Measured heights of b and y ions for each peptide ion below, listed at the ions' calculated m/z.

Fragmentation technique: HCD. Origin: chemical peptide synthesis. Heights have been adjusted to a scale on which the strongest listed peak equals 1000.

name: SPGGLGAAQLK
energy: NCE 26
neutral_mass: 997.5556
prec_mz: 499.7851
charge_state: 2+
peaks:
- 147.113: 70 <y1>
- 185.092: 230 <b2>
- 242.114: 90 <b3>
- 260.197: 60 <y2>
- 299.135: 110 <b4>
- 350.721: 20 <y7^2+>
- 388.255: 30 <y3>
- 407.743: 20 <y9^2+>
- 412.219: 180 <b5>
- 456.269: 1000 <y10^2+>
- 459.293: 70 <y4>
- 469.241: 20 <b6>
- 530.330: 70 <y5>
- 540.278: 20 <b7>
- 587.351: 540 <y6>
- 611.315: 20 <b8>
- 700.435: 120 <y7>
- 739.373: 40 <b9>
- 757.457: 170 <y8>
- 814.478: 570 <y9>
- 852.457: 30 <b10>
- 911.531: 20 <y10>

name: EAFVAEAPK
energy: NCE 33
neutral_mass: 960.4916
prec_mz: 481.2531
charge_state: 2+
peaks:
- 147.113: 420 <y1>
- 201.087: 320 <b2>
- 244.166: 910 <y2>
- 258.145: 90 <y5^2+>
- 307.679: 30 <y6^2+>
- 315.203: 330 <y3>
- 348.155: 60 <b3>
- 444.245: 190 <y4>
- 447.224: 20 <b4>
- 515.282: 1000 <y5>
- 518.261: 30 <b5>
- 614.351: 340 <y6>
- 761.419: 90 <y7>

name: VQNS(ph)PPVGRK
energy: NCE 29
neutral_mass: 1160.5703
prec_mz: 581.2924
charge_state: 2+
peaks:
- 147.113: 40 <y1>
- 228.134: 510 <b2>
- 327.208: 50 <y6^2+>
- 342.177: 120 <b3>
- 360.235: 110 <y3>
- 467.729: 110 <y8^2+>
- 531.758: 110 <y9^2+>
- 556.357: 90 <y5>
- 653.409: 1000 <y6>
- 820.408: 80 <y7>
- 934.451: 270 <y8>